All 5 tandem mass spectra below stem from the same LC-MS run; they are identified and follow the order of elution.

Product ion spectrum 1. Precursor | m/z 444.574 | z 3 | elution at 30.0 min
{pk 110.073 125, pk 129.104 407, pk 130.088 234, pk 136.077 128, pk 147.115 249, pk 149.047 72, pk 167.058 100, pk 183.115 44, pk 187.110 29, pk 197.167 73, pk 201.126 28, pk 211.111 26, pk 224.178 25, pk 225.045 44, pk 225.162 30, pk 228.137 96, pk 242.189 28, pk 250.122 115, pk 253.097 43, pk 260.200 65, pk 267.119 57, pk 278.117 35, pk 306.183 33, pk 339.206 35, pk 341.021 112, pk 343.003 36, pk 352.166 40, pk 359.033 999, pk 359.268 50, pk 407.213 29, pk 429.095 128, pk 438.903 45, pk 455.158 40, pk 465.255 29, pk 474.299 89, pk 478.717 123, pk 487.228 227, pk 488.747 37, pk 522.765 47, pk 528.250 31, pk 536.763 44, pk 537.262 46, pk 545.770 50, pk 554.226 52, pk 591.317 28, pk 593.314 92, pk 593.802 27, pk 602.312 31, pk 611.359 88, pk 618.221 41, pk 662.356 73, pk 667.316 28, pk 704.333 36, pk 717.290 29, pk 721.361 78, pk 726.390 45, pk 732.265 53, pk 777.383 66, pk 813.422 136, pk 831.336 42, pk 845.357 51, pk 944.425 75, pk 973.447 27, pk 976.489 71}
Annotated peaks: 147.115 is y1 | 260.200 is y2 | 359.268 is y3 | 474.299 is y4 | 611.359 is y5 | 306.183 is y5(2+) | 726.390 is y6 | 813.422 is y7 | 407.213 is y7(2+) | 976.489 is y8 | 488.747 is y8(2+) | 545.770 is y9(2+) | 602.312 is y10(2+) | 242.189 is b2 | 721.361 is b6 | 973.447 is b8 | 487.228 is b8(2+) | 536.763 is b9(2+) | 129.104 is y1-18 | 130.088 is y1-17 | 593.802 is y10-17(2+) | 224.178 is b2-18 | 225.162 is b2-17 | 339.206 is b3-17 | 704.333 is b6-17 | 478.717 is b8-17(2+) | 528.250 is b9-17(2+) | 438.903 is precursor-17(3+) | 228.137 is int(LN) | 250.122 is int(NY-28) | 253.097 is int(DH) | 278.117 is int(NY) | 352.166 is int(HDV) | 455.158 is int(SDHD) | 465.255 is int(HDVI) | 110.073 is Imm-H | 136.077 is Imm-Y | 537.262 is b9(2+) isotope
Matches:
- KLNYSDHDVIK	secure
Formula: C59H94N16O19 | Intensity explained: 56% | Bonds covered: 10 of 10

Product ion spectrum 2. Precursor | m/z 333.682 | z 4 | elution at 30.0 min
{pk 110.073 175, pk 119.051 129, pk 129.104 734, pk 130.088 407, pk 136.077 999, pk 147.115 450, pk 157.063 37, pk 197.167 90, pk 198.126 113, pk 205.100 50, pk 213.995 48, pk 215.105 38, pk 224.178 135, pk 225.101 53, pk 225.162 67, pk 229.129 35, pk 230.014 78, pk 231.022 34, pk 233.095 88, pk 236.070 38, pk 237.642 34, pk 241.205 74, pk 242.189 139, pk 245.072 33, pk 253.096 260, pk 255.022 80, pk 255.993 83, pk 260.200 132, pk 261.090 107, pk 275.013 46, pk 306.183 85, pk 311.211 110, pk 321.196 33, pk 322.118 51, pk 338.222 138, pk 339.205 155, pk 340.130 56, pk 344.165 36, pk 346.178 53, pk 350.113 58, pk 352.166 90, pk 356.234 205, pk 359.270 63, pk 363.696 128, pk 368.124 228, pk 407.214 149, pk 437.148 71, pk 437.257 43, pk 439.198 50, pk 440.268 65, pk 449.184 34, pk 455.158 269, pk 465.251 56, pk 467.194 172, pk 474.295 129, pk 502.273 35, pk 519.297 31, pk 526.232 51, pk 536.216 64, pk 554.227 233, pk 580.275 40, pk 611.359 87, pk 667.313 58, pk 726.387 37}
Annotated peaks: 147.115 is y1 | 260.200 is y2 | 359.270 is y3 | 474.295 is y4 | 611.359 is y5 | 306.183 is y5(2+) | 726.387 is y6 | 363.696 is y6(2+) | 407.214 is y7(2+) | 242.189 is b2 | 356.234 is b3 | 519.297 is b4 | 129.104 is y1-18 | 130.088 is y1-17 | 224.178 is b2-18 | 225.162 is b2-17 | 338.222 is b3-18 | 339.205 is b3-17 | 502.273 is b4-17 | 215.105 is int(DV) | 225.101 is int(DH-28) | 253.096 is int(DH) | 322.118 is int(SDH-18) | 340.130 is int(SDH) | 352.166 is int(HDV) | 368.124 is int(DHD) | 455.158 is int(SDHD) | 465.251 is int(HDVI) | 467.194 is int(DHDV) | 110.073 is Imm-H | 136.077 is Imm-Y
Matches:
- KLNYSDHDVIK	secure
Formula: C59H94N16O19 | Intensity explained: 72% | Bonds covered: 9 of 10

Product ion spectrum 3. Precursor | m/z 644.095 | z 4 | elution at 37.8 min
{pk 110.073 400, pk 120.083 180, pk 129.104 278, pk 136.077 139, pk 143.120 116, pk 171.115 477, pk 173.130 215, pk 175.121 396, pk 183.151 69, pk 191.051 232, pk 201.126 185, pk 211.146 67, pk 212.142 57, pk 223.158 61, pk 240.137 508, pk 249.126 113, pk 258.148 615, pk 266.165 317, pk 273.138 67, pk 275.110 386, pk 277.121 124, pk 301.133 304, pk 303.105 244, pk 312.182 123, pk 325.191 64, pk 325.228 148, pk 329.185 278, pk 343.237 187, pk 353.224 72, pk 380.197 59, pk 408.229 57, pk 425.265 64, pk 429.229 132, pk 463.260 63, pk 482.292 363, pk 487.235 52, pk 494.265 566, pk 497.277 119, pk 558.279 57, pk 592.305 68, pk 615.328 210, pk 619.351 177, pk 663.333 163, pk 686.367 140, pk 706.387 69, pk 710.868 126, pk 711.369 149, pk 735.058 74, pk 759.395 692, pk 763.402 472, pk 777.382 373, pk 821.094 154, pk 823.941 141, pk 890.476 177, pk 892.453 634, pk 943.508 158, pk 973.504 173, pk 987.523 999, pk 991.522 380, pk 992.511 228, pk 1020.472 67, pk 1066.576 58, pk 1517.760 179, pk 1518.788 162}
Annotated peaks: 175.121 is y1 | 312.182 is y2 | 425.265 is y3 | 482.292 is y4 | 619.351 is y5 | 706.387 is y6 | 763.402 is y7 | 892.453 is y8 | 991.522 is y9 | 380.197 is y10(3+) | 710.868 is y13(2+) | 1517.760 is y14 | 759.395 is y14(2+) | 973.504 is y17(2+) | 1066.576 is y19(2+) | 711.369 is y19(3+) | 735.058 is y20(3+) | 171.115 is b2 | 258.148 is b3 | 240.137 is b3-18 | 353.224 is b4-18 | 143.120 is a2 | 173.130 is int(SL-28) | 201.126 is int(SL) | 266.165 is int(HK) | 273.138 is int(YH-28) | 301.133 is int(YH) | 329.185 is int(GSLA) | 429.229 is int(YHK) | 487.235 is int(SVYH) | 110.073 is Imm-H | 120.083 is Imm-F | 136.077 is Imm-Y
Matches:
- IGSLASVYHKPPNAFVEGSHGIHR	secure
Formula: C116H177N35O32 | Intensity explained: 58% | Bonds covered: 17 of 23

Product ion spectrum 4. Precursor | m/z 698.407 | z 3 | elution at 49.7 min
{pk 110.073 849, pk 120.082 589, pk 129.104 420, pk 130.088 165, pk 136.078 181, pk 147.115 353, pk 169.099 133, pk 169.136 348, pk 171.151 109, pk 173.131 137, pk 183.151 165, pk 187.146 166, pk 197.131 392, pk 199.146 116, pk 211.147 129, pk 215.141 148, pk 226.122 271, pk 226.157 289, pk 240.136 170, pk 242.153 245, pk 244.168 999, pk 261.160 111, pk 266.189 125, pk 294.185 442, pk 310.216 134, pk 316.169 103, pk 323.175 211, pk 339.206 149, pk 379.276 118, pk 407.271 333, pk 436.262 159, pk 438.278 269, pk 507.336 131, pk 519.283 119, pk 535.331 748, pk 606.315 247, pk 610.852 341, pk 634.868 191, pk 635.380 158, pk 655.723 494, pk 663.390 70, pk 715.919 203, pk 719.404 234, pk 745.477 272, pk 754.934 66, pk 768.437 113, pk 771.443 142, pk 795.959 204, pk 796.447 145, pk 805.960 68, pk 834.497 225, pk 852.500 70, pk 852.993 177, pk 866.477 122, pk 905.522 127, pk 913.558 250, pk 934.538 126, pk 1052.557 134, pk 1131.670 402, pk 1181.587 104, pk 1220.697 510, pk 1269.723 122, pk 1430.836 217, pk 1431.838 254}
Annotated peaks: 147.115 is y1 | 244.168 is y2 | 834.497 is y8 | 1220.697 is y12 | 610.852 is y12(2+) | 1430.836 is y14 | 715.919 is y14(2+) | 655.723 is y19(3+) | 226.122 is b3 | 323.175 is b4 | 535.331 is b6 | 663.390 is b7 | 129.104 is y1-18 | 130.088 is y1-17 | 226.157 is y2-18 | 771.443 is y15-17(2+) | 507.336 is a6 | 169.099 is int(AP) | 169.136 is int(PV-28) | 183.151 is int(PL-28) | 187.146 is int(TL-28) | 197.131 is int(PV) | 211.147 is int(PL) | 215.141 is int(TL) | 240.136 is int(PAA) | 242.153 is int(IQ) | 294.185 is int(PPV) | 310.216 is int(PVI) | 316.169 is int(PAF) | 339.206 is int(IQP) | 407.271 is int(PPVI) | 436.262 is int(QPLP) | 438.278 is int(PVIQ) | 110.073 is Imm-H | 120.082 is Imm-F | 1431.838 is y14 isotope
Matches:
- GAPPVIQPLPAFAHPAATLPK	probable
Formula: C100H157N25O24 | Intensity explained: 72% | Bonds covered: 9 of 20

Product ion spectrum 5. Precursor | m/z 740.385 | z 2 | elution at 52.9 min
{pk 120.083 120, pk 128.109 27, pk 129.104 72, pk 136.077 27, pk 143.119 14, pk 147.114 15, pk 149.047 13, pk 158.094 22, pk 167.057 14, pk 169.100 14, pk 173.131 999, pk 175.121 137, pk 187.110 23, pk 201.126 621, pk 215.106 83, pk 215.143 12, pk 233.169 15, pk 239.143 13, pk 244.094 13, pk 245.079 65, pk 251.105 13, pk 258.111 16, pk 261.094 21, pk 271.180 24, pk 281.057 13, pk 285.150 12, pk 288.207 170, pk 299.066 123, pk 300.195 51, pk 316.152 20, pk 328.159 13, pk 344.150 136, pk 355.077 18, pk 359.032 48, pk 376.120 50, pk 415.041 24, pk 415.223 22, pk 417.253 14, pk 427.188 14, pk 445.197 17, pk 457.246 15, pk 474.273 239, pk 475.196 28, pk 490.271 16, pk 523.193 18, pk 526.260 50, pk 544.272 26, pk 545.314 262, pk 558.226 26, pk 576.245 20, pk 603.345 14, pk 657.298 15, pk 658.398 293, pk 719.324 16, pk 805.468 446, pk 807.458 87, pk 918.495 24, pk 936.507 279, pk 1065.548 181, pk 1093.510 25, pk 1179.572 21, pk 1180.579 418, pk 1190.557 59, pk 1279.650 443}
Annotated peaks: 175.121 is y1 | 288.207 is y2 | 417.253 is y3 | 474.273 is y4 | 545.314 is y5 | 658.398 is y6 | 805.468 is y7 | 936.507 is y8 | 1065.548 is y9 | 1180.579 is y10 | 1279.650 is y11 | 201.126 is b2 | 300.195 is b3 | 415.223 is b4 | 544.272 is b5 | 158.094 is y1-17 | 271.180 is y2-17 | 457.246 is y4-17 | 918.495 is y8-18 | 526.260 is b5-18 | 657.298 is b6-18 | 173.131 is a2 | 187.110 is int(VD-28) | 215.106 is int(VD) | 245.079 is int(DE) | 258.111 is int(AGE) | 261.094 is int(EM) | 344.150 is int(VDE) | 376.120 is int(DEM) | 523.193 is int(DEMF) | 120.083 is Imm-F
Matches:
- TVVDEMFLAGEIR	secure
Formula: C65H106N16O21S | Intensity explained: 86% | Bonds covered: 11 of 12

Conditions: Source species: Homo sapiens. The method of fragmentation was HCD.